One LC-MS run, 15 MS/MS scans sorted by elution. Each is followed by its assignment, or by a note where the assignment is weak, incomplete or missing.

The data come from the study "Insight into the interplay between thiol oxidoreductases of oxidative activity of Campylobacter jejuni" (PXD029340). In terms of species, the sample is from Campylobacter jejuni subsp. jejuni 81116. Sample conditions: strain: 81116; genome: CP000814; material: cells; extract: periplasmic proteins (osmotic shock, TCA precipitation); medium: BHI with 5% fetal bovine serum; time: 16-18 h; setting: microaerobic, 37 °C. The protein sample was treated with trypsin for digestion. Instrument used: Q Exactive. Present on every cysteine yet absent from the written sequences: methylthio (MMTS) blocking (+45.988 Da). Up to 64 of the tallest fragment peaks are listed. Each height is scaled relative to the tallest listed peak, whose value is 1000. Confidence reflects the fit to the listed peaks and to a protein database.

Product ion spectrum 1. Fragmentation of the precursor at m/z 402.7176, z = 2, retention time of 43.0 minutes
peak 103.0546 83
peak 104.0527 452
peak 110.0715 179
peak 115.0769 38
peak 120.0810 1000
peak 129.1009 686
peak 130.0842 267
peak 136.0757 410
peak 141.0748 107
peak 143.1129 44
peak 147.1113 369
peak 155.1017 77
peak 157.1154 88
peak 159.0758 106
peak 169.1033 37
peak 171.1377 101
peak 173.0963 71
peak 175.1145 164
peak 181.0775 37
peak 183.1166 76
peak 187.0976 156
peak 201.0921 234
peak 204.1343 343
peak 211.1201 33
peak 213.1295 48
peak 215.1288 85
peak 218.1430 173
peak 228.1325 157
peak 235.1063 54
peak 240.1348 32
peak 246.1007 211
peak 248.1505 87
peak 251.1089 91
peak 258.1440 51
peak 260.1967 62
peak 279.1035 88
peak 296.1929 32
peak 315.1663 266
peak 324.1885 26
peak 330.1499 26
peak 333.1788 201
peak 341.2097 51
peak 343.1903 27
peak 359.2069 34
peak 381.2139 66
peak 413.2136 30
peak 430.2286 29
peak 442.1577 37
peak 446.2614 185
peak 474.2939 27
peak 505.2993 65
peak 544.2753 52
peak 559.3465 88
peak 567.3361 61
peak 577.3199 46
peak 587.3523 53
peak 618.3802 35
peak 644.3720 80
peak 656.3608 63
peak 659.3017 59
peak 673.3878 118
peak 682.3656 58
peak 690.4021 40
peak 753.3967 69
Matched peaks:
mz,ion
147.1113,y1
204.1343,y2
333.1788,y3
446.2614,y4
559.3465,y5
673.3878,y6
129.1009,y1-H2O
130.0842,y1-NH3
315.1663,y3-H2O
656.3608,y6-NH3
104.0527,Imm-M
Peptide: MNIIEGK - 0.95
Protein: 6,7-dimethyl-8-ribityllumazine synthase (ribH, A8FKH0)
Taxon: Campylobacter jejuni
Precursor neutral mass: 803.421 Da
Residues whose order the peaks leave open: none

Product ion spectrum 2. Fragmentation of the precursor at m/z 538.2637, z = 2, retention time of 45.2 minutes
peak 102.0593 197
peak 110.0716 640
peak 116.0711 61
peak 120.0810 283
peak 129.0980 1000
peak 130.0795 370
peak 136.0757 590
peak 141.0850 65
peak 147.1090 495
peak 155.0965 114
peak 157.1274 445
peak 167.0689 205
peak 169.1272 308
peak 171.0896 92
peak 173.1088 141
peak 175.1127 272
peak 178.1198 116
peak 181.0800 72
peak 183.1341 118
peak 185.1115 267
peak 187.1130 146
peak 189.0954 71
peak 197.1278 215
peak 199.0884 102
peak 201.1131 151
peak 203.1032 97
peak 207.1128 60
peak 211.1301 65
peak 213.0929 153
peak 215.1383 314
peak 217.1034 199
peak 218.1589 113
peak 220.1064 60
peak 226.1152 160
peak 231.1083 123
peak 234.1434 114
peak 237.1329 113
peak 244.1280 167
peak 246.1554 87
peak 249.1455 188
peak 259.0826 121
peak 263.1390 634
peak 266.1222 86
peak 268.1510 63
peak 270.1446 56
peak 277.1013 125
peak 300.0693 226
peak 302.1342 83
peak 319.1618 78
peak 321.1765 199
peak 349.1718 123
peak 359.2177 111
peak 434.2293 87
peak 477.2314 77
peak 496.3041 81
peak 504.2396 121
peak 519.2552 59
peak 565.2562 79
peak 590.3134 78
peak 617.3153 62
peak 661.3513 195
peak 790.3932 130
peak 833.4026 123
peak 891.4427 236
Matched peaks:
mz,ion
319.1618,y3
504.2396,y5
617.3153,y6
833.4026,y8
244.1280,y2-H2O
302.1342,y3-NH3
215.1383,a2
Peptide: EITDIANGDK - 0.60
Precursor neutral mass: 1074.513 Da

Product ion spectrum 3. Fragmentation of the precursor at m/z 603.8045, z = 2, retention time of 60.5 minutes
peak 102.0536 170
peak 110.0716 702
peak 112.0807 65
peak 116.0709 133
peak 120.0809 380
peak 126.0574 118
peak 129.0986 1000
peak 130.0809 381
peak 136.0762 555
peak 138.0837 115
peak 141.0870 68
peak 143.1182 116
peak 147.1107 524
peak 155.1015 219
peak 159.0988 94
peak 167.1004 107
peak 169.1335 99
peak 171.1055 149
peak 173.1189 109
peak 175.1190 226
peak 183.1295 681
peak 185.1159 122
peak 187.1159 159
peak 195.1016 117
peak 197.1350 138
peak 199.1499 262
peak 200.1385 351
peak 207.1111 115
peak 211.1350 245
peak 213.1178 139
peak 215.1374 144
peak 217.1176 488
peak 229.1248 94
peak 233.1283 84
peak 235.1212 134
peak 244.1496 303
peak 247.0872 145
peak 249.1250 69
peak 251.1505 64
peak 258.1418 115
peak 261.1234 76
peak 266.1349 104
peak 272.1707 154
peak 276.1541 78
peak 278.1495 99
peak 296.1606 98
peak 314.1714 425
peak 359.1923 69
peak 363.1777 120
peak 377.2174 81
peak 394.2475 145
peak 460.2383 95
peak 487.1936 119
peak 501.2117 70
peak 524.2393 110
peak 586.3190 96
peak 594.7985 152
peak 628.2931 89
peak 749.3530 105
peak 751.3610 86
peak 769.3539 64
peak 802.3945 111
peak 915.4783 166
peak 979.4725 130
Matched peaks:
mz,ion
147.1107,y1
276.1541,y2
524.2393,y4
751.3610,y6
979.4725,y8
258.1418,y2-H2O
359.1923,y3-CH4SO
460.2383,y4-CH4SO
802.3945,y7-CH4SO
915.4783,y8-CH4SO
200.1385,a2
594.7985,precursor-H2O^2
102.0536,Imm-E
Peptide: QVLDNLTM(+15.99)EK - 0.65
Precursor neutral mass: 1205.594 Da

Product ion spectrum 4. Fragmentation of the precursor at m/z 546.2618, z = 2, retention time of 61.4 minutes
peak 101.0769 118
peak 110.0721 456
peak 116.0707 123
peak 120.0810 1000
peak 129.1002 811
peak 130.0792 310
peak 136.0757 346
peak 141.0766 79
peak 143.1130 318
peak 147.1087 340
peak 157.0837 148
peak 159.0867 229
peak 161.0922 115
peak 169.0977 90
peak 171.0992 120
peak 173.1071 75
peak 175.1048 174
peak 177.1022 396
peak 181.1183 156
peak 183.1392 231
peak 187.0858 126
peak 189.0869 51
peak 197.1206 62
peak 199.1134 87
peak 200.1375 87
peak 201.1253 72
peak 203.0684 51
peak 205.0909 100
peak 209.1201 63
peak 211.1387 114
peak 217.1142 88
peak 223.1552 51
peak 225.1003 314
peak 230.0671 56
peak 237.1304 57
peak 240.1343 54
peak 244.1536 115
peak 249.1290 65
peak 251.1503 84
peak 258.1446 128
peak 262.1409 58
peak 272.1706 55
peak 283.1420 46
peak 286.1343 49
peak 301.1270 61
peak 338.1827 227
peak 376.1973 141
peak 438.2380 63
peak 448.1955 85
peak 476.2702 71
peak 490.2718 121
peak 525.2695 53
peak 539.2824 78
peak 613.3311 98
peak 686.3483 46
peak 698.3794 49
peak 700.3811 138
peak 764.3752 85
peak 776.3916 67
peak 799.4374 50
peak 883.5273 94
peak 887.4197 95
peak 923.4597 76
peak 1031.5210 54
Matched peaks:
mz,ion
438.2380,y3
539.2824,y4
686.3483,y5
887.4197,y7
258.1446,y2-NH3
187.0858,b2-H2O
177.1022,a2
120.0810,Imm-F
136.0757,Imm-Y
Peptide: GFSNFTYQK - 0.80
Precursor neutral mass: 1090.509 Da

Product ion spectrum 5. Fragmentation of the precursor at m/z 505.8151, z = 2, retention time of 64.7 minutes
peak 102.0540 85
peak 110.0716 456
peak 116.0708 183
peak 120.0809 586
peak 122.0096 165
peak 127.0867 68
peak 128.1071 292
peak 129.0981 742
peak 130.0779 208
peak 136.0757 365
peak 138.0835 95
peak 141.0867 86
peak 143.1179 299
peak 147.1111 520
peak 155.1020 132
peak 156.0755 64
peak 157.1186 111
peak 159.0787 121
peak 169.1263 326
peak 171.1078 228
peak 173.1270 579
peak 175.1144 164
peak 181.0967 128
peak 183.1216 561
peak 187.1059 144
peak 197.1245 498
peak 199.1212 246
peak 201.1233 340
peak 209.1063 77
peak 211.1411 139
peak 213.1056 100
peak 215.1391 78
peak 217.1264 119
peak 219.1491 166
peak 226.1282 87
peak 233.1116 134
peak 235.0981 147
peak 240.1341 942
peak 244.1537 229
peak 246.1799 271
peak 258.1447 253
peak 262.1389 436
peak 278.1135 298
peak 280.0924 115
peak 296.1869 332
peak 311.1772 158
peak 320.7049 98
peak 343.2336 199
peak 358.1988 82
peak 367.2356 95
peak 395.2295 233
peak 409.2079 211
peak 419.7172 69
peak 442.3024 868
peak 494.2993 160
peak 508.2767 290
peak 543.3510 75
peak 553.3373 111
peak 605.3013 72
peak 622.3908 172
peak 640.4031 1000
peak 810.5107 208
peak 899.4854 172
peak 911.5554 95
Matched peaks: none
Peptide: no reliable match
Precursor neutral mass: 1009.616 Da

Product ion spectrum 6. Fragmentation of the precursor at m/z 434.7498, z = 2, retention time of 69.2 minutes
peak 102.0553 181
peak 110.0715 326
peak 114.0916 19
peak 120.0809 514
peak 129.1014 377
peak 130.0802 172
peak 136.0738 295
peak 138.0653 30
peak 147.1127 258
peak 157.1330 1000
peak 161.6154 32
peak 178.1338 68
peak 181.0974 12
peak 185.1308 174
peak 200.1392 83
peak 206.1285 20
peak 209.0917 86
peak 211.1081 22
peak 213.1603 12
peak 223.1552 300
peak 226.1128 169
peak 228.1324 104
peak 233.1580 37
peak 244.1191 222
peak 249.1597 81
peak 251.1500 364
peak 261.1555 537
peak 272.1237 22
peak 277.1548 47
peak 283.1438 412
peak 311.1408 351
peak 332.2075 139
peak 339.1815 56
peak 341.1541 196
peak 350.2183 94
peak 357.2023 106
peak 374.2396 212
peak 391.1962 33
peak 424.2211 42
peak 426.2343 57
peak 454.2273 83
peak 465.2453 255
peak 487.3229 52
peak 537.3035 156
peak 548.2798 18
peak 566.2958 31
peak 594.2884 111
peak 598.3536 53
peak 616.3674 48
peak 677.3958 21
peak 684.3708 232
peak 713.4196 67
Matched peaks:
mz,ion
147.1127,y1
261.1555,y2
374.2396,y3
537.3035,y4
684.3708,y5
185.1308,b2
129.1014,y1-H2O
157.1330,a2
426.2343,precursor-NH3^2
200.1392,internal LN-CO
228.1324,internal LN
249.1597,internal YL-CO
277.1548,internal YL
283.1438,internal FY-CO
311.1408,internal FY
391.1962,internal YLN
424.2211,internal FYL
120.0809,Imm-F
136.0738,Imm-Y
Peptide: IAFYLNK - 0.80
Precursor neutral mass: 867.485 Da

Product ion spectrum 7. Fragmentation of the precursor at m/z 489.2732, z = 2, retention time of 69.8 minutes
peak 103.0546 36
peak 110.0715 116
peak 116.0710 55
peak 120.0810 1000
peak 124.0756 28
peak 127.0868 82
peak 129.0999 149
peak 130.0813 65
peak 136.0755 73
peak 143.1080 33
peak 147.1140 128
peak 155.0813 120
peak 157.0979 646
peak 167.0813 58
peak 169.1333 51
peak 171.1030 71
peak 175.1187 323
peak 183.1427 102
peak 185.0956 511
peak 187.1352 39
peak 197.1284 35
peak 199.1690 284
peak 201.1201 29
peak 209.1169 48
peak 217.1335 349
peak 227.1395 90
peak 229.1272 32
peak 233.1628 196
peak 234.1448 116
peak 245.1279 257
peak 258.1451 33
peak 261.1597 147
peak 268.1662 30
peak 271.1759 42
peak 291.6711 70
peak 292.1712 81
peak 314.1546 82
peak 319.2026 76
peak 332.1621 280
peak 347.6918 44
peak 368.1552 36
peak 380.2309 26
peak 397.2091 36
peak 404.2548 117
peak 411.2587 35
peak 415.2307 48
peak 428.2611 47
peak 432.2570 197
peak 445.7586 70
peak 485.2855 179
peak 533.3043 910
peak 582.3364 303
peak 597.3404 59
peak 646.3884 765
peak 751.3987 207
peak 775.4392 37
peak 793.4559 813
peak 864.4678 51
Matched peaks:
mz,ion
175.1187,y1
432.2570,y4
533.3043,y5
646.3884,y6
793.4559,y7
445.7586,y8^2
332.1621,b3
271.1759,y2-NH3
415.2307,y4-NH3
775.4392,y7-H2O
167.0813,b2-H2O
157.0979,a2
217.1335,internal PF-CO
233.1628,internal FI-CO
245.1279,internal PF
258.1451,internal SGL
261.1597,internal FI
120.0810,Imm-F
Peptide: SPFITSGLR - 0.95
Protein: Serine hydroxymethyltransferase (glyA, A8FKI9)
Taxon: Campylobacter jejuni
Precursor neutral mass: 976.532 Da
Residues whose order the peaks leave open: S6-L8

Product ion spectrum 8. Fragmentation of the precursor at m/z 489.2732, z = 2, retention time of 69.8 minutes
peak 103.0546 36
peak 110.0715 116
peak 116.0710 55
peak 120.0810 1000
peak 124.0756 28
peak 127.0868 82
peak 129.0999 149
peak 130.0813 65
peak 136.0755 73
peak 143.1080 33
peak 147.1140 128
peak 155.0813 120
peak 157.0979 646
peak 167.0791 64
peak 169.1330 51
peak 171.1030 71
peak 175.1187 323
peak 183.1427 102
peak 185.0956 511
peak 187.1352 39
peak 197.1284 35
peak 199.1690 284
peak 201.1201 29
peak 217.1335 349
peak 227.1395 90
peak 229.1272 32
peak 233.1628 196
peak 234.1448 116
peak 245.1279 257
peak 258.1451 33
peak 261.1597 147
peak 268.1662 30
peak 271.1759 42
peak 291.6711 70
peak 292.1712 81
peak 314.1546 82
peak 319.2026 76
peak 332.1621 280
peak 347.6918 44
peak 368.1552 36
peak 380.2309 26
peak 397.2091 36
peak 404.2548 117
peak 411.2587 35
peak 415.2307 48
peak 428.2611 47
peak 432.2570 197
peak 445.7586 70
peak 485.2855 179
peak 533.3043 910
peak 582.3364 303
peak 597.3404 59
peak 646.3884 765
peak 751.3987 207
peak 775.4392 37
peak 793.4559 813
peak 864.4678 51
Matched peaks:
mz,ion
175.1187,y1
432.2570,y4
533.3043,y5
646.3884,y6
793.4559,y7
445.7586,y8^2
332.1621,b3
271.1759,y2-NH3
415.2307,y4-NH3
775.4392,y7-H2O
167.0791,b2-H2O
157.0979,a2
217.1335,internal PF-CO
233.1628,internal FI-CO
245.1279,internal PF
258.1451,internal SGL
261.1597,internal FI
120.0810,Imm-F
Peptide: SPFITSGLR - 0.95
Protein: Serine hydroxymethyltransferase (glyA, A8FKI9)
Taxon: Campylobacter jejuni
Precursor neutral mass: 976.532 Da
Residues whose order the peaks leave open: S6-L8

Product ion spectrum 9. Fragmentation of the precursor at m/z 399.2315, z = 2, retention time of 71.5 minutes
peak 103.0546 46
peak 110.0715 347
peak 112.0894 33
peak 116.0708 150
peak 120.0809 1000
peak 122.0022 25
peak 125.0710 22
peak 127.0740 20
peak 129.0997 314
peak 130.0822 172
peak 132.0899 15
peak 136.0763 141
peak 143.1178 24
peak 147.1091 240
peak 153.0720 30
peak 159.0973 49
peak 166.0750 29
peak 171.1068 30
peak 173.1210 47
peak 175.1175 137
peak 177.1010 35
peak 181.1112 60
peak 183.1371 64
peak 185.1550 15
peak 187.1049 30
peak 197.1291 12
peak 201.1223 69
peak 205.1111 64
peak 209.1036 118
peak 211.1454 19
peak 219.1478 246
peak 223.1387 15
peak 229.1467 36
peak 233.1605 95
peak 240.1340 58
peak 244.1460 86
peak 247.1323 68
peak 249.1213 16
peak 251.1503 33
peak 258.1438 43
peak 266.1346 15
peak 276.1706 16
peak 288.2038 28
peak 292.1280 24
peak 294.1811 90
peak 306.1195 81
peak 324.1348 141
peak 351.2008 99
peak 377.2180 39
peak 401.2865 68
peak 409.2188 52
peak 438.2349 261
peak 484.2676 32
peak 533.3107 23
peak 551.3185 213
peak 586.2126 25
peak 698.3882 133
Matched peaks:
mz,ion
294.1811,y2
351.2008,y3
438.2349,y4
551.3185,y5
698.3882,y6
276.1706,y2-H2O
533.3107,y5-H2O
219.1478,a2
240.1340,internal ISG-H2O
258.1438,internal ISG
292.1280,internal SGF
120.0809,Imm-F
Peptide: VFISGFK - 0.95
Precursor neutral mass: 796.448 Da
Residues whose order the peaks leave open: F6-K7

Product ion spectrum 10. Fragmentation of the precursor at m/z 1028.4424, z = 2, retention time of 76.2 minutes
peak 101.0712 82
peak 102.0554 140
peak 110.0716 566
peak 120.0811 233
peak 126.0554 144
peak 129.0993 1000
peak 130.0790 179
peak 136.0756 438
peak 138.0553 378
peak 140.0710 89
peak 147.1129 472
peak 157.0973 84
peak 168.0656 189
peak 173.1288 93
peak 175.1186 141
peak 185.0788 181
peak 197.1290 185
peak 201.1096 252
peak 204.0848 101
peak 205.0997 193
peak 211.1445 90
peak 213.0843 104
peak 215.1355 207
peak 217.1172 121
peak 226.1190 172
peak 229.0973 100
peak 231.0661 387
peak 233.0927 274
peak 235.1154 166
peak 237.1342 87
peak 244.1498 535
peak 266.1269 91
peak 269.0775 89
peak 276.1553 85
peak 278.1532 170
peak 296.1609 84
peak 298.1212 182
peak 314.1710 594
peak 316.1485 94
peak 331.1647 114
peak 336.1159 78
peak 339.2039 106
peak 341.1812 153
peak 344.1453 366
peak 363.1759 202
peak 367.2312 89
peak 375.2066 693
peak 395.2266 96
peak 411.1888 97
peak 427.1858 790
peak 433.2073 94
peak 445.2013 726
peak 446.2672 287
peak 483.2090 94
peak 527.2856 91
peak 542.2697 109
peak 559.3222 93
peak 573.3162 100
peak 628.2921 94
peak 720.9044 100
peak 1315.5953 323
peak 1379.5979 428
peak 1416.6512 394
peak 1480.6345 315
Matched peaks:
mz,ion
147.1129,y1
278.1532,y2
375.2066,y3
559.3222,y5
1379.5979,y12
1480.6345,y13
344.1453,b3
445.2013,b4
1416.6512,y13-CH4SO
427.1858,b4-H2O
316.1485,a3
110.0716,Imm-H
136.0756,Imm-Y
Peptide: DDITMTGDYSNM(+15.99)HIAPMK - 0.90
Precursor neutral mass: 2054.870 Da
Residues whose order the peaks leave open: D1-I3, G7-H13, I14-A15

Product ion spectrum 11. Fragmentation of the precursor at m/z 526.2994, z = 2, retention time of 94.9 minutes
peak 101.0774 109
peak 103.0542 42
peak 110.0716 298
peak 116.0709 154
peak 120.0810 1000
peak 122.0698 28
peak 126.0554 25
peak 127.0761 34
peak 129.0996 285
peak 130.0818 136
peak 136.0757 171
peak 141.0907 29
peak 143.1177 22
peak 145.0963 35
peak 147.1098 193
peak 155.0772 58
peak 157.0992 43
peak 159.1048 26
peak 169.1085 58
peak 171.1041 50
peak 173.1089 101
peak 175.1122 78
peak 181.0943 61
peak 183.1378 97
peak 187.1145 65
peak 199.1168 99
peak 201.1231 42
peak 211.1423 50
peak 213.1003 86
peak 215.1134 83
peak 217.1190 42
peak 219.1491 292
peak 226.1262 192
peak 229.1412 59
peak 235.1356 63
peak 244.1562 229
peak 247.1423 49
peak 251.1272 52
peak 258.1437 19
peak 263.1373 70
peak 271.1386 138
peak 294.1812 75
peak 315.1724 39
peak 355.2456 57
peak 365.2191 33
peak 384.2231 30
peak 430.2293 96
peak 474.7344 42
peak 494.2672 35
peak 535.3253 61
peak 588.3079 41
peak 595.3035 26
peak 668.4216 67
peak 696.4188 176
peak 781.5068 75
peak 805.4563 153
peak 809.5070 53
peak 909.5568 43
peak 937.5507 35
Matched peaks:
mz,ion
294.1812,y2
535.3253,y4
805.4563,y7
247.1423,b2
219.1491,a2
271.1386,internal VGN
384.2231,internal GNVL
120.0810,Imm-F
Peptide: FVGNVLQFK - 0.40
Precursor neutral mass: 1050.584 Da

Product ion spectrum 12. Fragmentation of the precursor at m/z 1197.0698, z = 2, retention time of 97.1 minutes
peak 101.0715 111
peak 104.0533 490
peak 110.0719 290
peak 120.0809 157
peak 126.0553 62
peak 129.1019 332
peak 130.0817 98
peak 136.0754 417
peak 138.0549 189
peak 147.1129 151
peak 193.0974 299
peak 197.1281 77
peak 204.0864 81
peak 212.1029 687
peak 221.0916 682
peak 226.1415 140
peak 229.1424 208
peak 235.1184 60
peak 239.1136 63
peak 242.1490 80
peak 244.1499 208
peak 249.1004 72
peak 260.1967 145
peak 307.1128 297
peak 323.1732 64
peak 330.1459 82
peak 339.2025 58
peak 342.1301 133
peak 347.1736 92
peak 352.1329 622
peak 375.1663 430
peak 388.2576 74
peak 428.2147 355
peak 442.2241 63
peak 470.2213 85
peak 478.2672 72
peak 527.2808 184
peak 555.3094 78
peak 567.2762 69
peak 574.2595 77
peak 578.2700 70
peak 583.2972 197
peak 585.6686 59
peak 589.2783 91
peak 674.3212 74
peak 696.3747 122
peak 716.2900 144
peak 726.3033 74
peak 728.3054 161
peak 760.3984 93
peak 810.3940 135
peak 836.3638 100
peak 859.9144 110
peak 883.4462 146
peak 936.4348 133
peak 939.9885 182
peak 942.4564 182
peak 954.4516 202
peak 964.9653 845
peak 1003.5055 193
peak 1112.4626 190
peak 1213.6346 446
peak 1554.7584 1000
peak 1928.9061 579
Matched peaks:
mz,ion
147.1129,y1
260.1967,y2
388.2576,y3
1213.6346,y10
1554.7584,y13
1928.9061,y16
964.9653,y16^2
221.0916,b2
352.1329,b3
936.4348,b8
129.1019,y1-H2O
193.0974,a2
212.1029,internal PN
242.1490,internal LQ
342.1301,internal PDE
375.1663,internal PNY
470.2213,internal DEPK
567.2762,internal PDEPK
716.2900,internal PNYPDE
101.0715,Imm-Q
104.0533,Imm-M
136.0754,Imm-Y
Peptide: GYMLPNYPDEPKNDEELQIK - 0.90
Precursor neutral mass: 2392.125 Da
Residues whose order the peaks leave open: G1-Y2, P5-Y7, D9-E10, P11-L17

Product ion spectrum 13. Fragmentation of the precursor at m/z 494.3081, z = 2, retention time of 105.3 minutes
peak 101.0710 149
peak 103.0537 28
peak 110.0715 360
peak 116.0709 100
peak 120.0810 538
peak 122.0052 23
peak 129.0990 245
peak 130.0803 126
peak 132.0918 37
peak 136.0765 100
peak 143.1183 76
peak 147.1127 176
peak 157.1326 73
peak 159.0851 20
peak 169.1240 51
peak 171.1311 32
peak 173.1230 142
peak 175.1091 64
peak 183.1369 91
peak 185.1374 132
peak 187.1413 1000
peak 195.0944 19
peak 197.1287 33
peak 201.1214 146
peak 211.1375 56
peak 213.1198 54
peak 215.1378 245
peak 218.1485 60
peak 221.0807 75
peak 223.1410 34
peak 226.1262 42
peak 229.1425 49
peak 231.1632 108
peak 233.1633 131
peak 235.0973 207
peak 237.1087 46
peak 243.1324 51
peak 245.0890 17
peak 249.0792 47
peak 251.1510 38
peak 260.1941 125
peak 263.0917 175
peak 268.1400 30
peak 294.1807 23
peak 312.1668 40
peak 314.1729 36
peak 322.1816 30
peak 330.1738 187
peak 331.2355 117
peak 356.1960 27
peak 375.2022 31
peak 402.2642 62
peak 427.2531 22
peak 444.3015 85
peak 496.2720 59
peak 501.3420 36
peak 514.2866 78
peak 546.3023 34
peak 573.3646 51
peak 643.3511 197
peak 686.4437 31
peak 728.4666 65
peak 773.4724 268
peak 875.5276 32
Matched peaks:
mz,ion
147.1127,y1
260.1941,y2
331.2355,y3
573.3646,y5
686.4437,y6
773.4724,y7
215.1378,b2
197.1287,b2-H2O
187.1413,a2
314.1729,internal ELA
427.2531,internal LELA
Peptide: TLSLELALK - 0.80
Precursor neutral mass: 986.602 Da

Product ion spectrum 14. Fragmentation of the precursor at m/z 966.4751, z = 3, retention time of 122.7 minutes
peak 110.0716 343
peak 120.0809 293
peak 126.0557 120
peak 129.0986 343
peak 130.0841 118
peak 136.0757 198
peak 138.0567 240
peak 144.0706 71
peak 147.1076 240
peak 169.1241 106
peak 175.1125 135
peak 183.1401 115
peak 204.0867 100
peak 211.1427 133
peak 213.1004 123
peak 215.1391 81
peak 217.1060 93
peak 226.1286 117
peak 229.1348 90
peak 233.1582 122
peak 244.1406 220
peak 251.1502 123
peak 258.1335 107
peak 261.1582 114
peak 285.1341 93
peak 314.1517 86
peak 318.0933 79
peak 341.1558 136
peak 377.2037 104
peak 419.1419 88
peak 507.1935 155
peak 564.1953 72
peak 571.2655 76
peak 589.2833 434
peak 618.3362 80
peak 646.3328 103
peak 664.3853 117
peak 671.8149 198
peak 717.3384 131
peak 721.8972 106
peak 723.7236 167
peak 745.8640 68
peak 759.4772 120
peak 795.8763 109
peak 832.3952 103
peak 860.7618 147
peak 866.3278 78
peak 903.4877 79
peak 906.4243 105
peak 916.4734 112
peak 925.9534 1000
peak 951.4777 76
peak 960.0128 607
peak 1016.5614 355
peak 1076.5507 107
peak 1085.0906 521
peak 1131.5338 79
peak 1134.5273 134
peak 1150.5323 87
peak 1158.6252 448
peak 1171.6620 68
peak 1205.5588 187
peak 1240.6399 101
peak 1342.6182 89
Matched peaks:
mz,ion
759.4772,y6
1171.6620,y10
664.3853,y11^2
721.8972,y12^2
960.0128,y16^2
1016.5614,y17^2
1085.0906,y18^2
1158.6252,y19^2
318.0933,b3
419.1419,b4
866.3278,b7
564.1953,b5-H2O
110.0716,Imm-H
120.0809,Imm-F
136.0757,Imm-Y
Peptide: SDDTYFHISFLEDRPLSDKEITIR - 0.90
Precursor neutral mass: 2896.403 Da
Residues whose order the peaks leave open: S1-D3, S9-E12, P15-D18, K19-R24

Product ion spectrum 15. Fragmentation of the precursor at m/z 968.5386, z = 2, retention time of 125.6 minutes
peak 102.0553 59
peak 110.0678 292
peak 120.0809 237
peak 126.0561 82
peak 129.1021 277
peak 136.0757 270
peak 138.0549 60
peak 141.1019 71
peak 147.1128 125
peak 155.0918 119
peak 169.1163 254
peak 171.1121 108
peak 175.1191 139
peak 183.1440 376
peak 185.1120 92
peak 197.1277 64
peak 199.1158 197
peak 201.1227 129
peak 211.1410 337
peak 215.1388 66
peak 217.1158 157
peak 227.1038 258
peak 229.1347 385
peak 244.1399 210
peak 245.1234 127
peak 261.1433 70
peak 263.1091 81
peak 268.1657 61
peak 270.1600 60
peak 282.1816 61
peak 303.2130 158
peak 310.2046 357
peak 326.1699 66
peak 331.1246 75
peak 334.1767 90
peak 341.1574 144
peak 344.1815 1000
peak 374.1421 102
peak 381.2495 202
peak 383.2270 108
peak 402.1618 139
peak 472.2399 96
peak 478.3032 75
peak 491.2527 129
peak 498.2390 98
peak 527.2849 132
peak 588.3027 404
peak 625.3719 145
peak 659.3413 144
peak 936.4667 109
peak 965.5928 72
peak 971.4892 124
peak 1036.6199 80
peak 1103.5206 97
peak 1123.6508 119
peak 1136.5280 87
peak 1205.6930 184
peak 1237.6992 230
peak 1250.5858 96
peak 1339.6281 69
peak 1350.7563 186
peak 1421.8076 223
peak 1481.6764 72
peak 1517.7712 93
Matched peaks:
mz,ion
175.1191,y1
965.5928,y9
1036.6199,y10
1123.6508,y11
1237.6992,y12
1421.8076,y14
331.1246,b3
402.1618,b4
971.4892,b10
102.0553,Imm-E
Peptide: SENALALNSATAALHLALR - 0.75
Precursor neutral mass: 1935.063 Da